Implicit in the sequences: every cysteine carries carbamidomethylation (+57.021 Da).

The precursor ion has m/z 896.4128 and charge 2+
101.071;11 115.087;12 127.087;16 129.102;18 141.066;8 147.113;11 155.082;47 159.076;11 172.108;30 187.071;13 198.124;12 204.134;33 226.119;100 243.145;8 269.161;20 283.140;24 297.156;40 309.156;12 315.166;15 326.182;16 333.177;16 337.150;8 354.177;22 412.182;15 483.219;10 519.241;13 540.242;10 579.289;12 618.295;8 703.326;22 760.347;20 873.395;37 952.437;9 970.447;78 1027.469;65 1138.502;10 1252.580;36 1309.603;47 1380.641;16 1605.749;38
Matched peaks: {"y1 +K": 147.11, "y2 +G": 204.13, "y3 +E": 333.18, "y5 +GE": 519.24, "y7 +PS": 703.33, "y8 +G": 760.35, "y9 +P[Oxidation]": 873.40, "y10 +P": 970.45, "y11 +G": 1027.47, "y13 +PQ": 1252.58, "y14 +G": 1309.60, "y15 +A": 1380.64, "y18 +PGA": 1605.75, "b2 +GE": 187.07, "b5 +PGA": 412.18, "b6 +A": 483.22, "b7 +G": 540.24, "y1-H2O": 129.10, "y3-H2O": 315.17, "y10-H2O": 952.44, "y12-NH3": 1138.50, "a2": 159.08, "PG-CO internal": 127.09, "PG internal": 155.08, "PQ-CO internal": 198.12, "PQ internal": 226.12, "GPQ internal": 283.14, "PGAA internal": 297.16, "AGPQ internal": 354.18, "immonium Q": 101.07}
Top candidate: GEPGAAGPQGPP[Oxidation]GPSGEEGK (prob. 90%)
Modified residues: oxidation on P12
Molecular formula: C74H114N22O30
Calculated mass: 1790.8071 Da
Error: +2.2 ppm
Share of listed intensity explained: 86%
Backbone bonds with an ion: 13 of 19
From protein: Collagen type I alpha 2 chain (COL1A2, F6RTI8)
Precursor neutral mass: 1790.811 Da

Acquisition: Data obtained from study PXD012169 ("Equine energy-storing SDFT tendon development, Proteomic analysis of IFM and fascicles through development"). Species of origin: Equus caballus. The sample: material: superficial digital flexor tendon fascicles; time: foetus (6-9 months gestation). The enzyme used for digestion was trypsin. The instrument in this experiment was Q Exactive.